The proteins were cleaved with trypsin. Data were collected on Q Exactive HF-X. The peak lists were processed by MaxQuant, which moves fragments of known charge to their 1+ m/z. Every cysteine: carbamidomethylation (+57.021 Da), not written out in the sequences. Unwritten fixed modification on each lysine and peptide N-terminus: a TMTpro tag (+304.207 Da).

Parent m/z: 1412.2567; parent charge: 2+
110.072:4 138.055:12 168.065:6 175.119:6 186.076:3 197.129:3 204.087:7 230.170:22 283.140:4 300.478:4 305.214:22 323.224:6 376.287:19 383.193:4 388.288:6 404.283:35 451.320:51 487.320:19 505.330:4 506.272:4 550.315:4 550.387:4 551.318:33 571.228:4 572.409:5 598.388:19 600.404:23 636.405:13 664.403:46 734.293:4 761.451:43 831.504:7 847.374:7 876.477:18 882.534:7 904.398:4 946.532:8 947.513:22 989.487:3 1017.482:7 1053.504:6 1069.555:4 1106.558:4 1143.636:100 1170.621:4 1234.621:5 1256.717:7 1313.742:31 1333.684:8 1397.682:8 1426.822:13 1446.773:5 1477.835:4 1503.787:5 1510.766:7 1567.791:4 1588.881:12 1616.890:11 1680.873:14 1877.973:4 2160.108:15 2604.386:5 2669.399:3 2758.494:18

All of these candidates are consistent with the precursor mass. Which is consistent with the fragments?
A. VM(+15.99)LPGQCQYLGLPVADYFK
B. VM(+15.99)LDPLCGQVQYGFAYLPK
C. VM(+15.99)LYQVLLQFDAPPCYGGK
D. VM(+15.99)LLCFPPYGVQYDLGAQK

Option: A; peptide: VM(+15.99)LPGQCQYLGLPVADYFK.

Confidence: high, 99%
Labelled peaks:
  197.129 PV internal
  283.140 PGQ internal
  305.214 tag ion
  376.287 a1
  383.193 PVAD internal
  404.283 b1
  451.320 y1
  487.320 b2-CH4SO
  551.318 b2
  571.228 PGQCQ internal
  598.388 y2
  600.404 b3-CH4SO
  636.405 a3
  664.403 b3
  734.293 PGQCQY internal
  761.451 b4
  876.477 y4
  882.534 b6-CH4SO
  946.532 b6
  947.513 y5
  1106.558 b7
  1143.636 y7
  1170.621 b8-CH4SO
  1234.621 b8
  1256.717 y8
  1313.742 y9
  1333.684 b9-CH4SO
  1397.682 b9
  1426.822 y10
  1446.773 b10-CH4SO
  1503.787 b11-CH4SO
  1510.766 b10
  1567.791 b11
  1616.890 b12-CH4SO
  1680.873 b12
  1877.973 y13
  2160.108 y16